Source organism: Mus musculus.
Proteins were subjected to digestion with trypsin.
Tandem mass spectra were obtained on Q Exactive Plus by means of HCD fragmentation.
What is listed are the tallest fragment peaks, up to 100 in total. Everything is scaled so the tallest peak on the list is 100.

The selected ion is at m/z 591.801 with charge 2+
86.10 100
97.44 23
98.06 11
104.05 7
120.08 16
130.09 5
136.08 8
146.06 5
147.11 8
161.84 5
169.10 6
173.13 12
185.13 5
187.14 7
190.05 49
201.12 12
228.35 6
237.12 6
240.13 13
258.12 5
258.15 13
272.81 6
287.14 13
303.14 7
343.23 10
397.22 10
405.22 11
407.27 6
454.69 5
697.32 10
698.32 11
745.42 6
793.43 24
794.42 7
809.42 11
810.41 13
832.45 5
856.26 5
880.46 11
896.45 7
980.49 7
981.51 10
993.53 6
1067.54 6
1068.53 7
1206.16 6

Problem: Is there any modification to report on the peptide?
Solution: Yes, this peptide carries acetylation on the N-terminus and oxidation on M1.

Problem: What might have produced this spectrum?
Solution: [Acetyl]-M[Oxidation]LSPAMSFLK 98%

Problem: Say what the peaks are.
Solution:
imm(L/I) 86.10
imm(M) 104.05
imm(F) 120.08
y1-NH3+ 130.09
y1+ 147.11
internal PA 169.10
b1+ 190.05
b2+ 303.14
y7++ 397.22
y3+ 407.27
y7+ 793.43
y8+ 880.46
Likely also present: ISGLIYEETR [z=2] - b2+ 201.12, b3+ 258.15, y5+ 697.32, y6+ 810.41, y9+ 1067.54